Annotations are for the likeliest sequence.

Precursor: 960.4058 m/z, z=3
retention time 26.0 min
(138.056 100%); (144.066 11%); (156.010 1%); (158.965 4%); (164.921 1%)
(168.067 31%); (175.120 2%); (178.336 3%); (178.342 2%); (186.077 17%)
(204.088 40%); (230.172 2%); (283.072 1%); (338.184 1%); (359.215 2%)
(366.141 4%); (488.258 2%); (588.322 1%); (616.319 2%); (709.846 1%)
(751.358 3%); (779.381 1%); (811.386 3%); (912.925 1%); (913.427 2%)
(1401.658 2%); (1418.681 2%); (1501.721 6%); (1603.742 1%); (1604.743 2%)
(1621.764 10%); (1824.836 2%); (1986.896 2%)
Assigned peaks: ox HexNAc fragment (138.056); ox HexNAc fragment (144.066); ox HexNAc-2H2O (168.067); y1 (175.120); ox HexNAc-H2O (186.077); ox HexNAc (204.088); cleaved tag (230.172); y2 (338.184); b1 (359.215); ox HexHexNAc (366.141); b2 (488.258); a3 (588.322); b3 (616.319); Y0(2+) (709.846); b4 (779.381); Y1(2+) (811.386); Y2(2+) (912.925); y7-H2O (913.427); Y0 (1418.681); Y1 (1621.764); Y2 (1824.836); Y3 (1986.896)
Best match: [TMT6plex]-EEQYN[Glycan:HexNAc4Hex4]STYR, probability 0.90
Calculated mass: 2878.1965 Da; Mass error: -0.3 ppm; Explained intensity: 90%; Cleavages seen: 6 of 8; Precursor neutral mass: 2878.196 Da

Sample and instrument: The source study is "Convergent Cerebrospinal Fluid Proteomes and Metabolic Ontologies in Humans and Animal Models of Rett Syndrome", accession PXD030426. Organisms in this study: Homo sapiens and Rattus norvegicus. The digestion used trypsin. Acquisition: HCD on Orbitrap Fusion Lumos.